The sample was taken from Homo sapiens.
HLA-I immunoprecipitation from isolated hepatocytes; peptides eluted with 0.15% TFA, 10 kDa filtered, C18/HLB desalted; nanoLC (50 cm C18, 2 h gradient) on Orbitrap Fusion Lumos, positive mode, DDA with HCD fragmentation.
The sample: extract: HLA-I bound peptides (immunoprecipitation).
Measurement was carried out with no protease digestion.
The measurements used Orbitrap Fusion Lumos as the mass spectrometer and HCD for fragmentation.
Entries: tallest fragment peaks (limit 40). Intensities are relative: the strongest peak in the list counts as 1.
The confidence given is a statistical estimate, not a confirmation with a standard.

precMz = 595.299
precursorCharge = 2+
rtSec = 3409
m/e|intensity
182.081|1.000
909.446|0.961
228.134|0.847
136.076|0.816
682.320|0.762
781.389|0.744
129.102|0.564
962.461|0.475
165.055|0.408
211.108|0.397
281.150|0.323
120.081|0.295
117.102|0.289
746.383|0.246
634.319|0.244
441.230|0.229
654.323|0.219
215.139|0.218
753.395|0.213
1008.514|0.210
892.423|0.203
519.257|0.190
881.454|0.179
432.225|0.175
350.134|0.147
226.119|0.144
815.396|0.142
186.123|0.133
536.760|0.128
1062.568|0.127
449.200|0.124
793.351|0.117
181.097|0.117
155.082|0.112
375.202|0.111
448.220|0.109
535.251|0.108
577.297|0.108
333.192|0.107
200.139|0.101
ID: VQFGKDAYVY
Est. probability: 0.99
Modifications: none | Chemical formula: C57H80N12O16 | Calculated mass: 1188.5815 Da | Share of listed intensity explained: 60% | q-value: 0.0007 | Source protein: MICOS complex subunit MIC27 (APOOL, Q6UXV4) | Measured neutral mass: 1188.583 Da | Order not fixed by the main ion series: V1-Q2, K5-A7
Ion assignments: y1 at 182.081, b8 at 909.446, b2 at 228.134, immonium Y at 136.076, y8 at 962.461, b2-NH3 at 211.108, y2 at 281.150, immonium F at 120.081, b7 at 746.383, b9 at 1008.514, b8-NH3 at 892.423, a8 at 881.454, b4 at 432.225, int. DAY at 350.134, y7 at 815.396, int. GK at 186.123, y9-H2O^2+ at 536.760, int. DAYV at 449.200, b3 at 375.202, int. FGKD at 448.220, int. FGK at 333.192, a2 at 200.139